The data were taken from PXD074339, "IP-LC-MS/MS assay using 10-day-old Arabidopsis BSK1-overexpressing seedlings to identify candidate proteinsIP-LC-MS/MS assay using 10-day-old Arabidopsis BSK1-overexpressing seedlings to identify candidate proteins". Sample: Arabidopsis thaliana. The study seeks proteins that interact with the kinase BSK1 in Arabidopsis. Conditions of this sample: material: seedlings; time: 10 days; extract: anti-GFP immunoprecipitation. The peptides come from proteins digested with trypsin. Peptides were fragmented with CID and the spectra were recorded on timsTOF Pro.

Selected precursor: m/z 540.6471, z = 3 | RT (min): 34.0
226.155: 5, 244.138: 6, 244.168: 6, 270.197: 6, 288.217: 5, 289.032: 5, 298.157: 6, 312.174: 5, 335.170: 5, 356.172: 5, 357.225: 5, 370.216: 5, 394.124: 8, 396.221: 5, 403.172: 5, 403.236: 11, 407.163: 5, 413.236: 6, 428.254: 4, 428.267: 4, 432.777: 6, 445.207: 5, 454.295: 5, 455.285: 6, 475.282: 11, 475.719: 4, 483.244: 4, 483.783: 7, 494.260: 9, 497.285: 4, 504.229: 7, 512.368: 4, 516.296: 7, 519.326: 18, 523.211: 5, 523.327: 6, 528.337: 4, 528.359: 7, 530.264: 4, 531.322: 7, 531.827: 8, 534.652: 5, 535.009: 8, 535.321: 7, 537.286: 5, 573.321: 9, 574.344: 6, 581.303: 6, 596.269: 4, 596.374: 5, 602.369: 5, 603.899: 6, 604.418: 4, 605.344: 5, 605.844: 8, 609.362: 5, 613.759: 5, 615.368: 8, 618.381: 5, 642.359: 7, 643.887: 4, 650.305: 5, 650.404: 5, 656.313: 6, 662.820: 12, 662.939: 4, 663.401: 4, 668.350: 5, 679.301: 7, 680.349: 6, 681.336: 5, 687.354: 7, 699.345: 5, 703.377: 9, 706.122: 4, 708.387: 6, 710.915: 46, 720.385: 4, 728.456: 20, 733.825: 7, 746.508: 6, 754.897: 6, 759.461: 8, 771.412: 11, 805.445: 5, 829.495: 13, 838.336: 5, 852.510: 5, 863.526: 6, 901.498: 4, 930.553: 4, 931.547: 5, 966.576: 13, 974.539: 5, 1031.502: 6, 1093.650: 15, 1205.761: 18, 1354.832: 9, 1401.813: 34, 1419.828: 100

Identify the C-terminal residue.
Arginine [R].

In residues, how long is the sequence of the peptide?
14 residues long.

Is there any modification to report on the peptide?
None to report.

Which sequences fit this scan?
1) SLPLDKHTLVNNLR 0.99

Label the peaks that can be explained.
{"y2-H2O": 270.197, "b7^2+": 396.221, "int. TLVN": 428.254, "y8^2+": 483.783, "y4": 516.296, "precursor-H2O^3+": 534.652, "y10^2+": 605.344, "y5": 615.368, "y6": 728.456, "y7": 829.495, "y8": 966.576, "y12-H2O": 1401.813, "y12": 1419.828}

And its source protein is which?
Putative calcium-transporting ATPase 11, plasma membrane-type (ACA11, Q9M2L4), residues 722 to 735; the same sequence is also encoded elsewhere (other genes: 2).